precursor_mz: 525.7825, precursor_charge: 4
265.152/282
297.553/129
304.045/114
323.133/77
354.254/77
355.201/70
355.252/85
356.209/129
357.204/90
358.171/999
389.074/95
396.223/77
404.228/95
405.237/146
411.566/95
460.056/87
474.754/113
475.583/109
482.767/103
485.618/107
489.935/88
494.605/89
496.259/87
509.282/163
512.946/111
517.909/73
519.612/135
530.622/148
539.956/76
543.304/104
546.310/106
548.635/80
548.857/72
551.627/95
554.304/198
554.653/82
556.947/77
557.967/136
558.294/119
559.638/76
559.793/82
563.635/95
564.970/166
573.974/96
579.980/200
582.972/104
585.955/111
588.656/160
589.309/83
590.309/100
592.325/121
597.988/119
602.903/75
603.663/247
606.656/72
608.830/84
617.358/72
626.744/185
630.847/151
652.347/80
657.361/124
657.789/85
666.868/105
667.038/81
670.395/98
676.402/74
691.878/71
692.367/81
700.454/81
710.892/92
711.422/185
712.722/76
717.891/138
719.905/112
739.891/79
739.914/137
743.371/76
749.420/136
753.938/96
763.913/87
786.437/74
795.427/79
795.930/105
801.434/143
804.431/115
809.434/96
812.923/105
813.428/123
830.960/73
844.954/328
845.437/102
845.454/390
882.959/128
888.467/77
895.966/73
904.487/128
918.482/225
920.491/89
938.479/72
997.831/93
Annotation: 265.152 = y2, 358.171 = b4, 711.422 = b7, 356.209 = b7^2, 809.434 = b15^2, 539.956 = b15^3, 844.954 = b16^2, 563.635 = b16^3, 918.482 = b17^2, 920.491 = y16-18^2, 396.223 = b8-17^2, 845.454 = b16^2 M+1
Match: GKGDPKKPRGKMSSYAFFV - 0.90
Mods: none
Calculated monoisotopic mass: 2099.0986 Da
Intensity explained: 24%
Order not shown by the fragments: G1-D4, P5-K7, P8-Y15, F18-V19

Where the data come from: Organism: Mus musculus. The sample: material: hippocampus; extract: endogenous peptide extract. Protease treatment was omitted before the peptides were measured. MS instrument: timsTOF HT.